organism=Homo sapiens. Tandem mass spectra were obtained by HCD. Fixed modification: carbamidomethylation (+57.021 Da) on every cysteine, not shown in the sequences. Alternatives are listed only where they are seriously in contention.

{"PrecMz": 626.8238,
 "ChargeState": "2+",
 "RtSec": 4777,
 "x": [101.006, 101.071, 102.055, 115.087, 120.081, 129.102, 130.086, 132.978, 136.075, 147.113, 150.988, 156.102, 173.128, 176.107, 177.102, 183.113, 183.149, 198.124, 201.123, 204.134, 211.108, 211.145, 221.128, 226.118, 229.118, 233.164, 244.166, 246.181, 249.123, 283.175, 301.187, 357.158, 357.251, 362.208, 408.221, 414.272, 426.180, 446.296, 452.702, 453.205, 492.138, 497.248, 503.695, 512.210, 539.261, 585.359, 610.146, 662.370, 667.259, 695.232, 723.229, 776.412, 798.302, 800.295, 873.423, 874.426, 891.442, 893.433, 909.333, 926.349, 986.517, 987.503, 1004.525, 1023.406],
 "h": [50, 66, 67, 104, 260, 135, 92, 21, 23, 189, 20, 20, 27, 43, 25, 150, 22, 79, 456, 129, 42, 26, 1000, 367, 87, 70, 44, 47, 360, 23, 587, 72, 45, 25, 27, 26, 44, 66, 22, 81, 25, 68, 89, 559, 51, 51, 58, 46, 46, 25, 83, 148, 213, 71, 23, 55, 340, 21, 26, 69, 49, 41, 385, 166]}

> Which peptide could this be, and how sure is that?
  TFIDNTDSIVK, 99%

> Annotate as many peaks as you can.
y1+ +K: 147.11
y2+ +V: 246.18
y4+ +SI: 446.30
y6+ +TD: 662.37
y7+ +N: 776.41
y8+ +D: 891.44
y9+ +I: 1004.53
b2+ +TF: 249.12
b3+ +I: 362.21
y1-H2O+: 129.10
y1-NH3+: 130.09
y8-H2O+: 873.42
y9-H2O+: 986.52
y9-NH3+: 987.50
a2+: 221.13
internal SI-CO: 173.13
internal SI-H2O: 183.11
internal SI: 201.12
internal ID: 229.12
imm F: 120.08

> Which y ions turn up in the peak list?
y1, y2, y4, y6, y7, y8 and y9.

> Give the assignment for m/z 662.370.
That peak, m/z 662.370, is y6+: the last 6 residues (TDSIVK), charge 1+.

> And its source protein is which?
Ras GTPase-activating-like protein IQGAP2 (IQGAP2, Q13576), residues 716 to 726.